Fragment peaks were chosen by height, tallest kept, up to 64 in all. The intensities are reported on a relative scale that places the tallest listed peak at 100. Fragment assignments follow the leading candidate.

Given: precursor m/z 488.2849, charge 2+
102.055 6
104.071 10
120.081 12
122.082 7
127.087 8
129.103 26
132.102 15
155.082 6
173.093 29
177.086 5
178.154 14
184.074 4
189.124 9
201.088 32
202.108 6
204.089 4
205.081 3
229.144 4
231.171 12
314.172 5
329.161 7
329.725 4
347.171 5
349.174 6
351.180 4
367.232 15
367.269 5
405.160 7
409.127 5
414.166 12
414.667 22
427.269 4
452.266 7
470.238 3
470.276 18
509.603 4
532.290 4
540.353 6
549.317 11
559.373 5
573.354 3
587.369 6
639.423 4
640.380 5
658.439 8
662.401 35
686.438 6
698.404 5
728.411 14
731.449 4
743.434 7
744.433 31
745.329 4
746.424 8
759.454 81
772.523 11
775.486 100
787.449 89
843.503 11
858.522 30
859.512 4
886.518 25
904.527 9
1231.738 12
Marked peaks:
189.124  y2
549.317  y5
662.401  y6
775.486  y7
904.527  y8
201.088  b2
314.172  b3
640.380  b6
787.449  b7
886.518  b8
532.290  y5-NH3
173.093  a2
759.454  a7
858.522  a8
102.055  Imm-E
120.081  Imm-F
Shortlist:
1) AELLRGFVA, probability 99%
Calculated monoisotopic mass: 974.5549 Da
Intensity explained: 55%
Protein: Max dimerization protein 3 (MXD3, Q9BW11)
Residues: 184-192
Taxon: Homo sapiens
Order not fixed by the main ion series: R5-G6

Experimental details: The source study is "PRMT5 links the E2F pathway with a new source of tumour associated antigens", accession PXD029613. The sample is from Homo sapiens. Experimental condition: strain: HCT116; material: colon cancer cells. Take into account that no protease digestion was applied to these peptides. What were the spectra measured on? Orbitrap Fusion Lumos.